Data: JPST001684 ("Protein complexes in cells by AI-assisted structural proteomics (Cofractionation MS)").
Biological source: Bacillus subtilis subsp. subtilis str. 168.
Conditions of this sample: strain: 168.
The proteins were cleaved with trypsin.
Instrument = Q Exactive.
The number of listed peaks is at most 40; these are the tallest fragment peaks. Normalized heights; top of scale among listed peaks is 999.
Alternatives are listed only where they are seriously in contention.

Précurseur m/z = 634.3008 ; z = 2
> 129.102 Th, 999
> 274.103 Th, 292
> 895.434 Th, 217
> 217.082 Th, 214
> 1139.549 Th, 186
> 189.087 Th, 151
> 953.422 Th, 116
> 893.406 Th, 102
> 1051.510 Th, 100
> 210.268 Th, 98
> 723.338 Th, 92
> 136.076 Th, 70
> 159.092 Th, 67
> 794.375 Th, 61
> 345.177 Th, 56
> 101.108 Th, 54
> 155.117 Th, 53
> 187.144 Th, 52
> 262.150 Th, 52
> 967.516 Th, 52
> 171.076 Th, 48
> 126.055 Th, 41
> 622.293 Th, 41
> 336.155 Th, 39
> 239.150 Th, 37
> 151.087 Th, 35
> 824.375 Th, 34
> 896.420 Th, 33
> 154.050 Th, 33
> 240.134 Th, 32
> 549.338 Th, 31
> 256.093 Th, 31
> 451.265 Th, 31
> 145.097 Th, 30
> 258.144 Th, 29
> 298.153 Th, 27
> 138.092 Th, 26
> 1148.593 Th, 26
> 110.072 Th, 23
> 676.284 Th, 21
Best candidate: SEGVTATTGW[Oxidation]SR (confidence 0.70); alternatively another sequence or form (confidence 0.30)
Ion assignments:
262.150 → y2
622.293 → y5
723.338 → y6
794.375 → y7
895.434 → y8
1051.510 → y10
217.082 → b2
274.103 → b3
256.093 → b3-18
189.087 → a2
240.134 → int. GVT-18
258.144 → int. GVT
159.092 → immonium W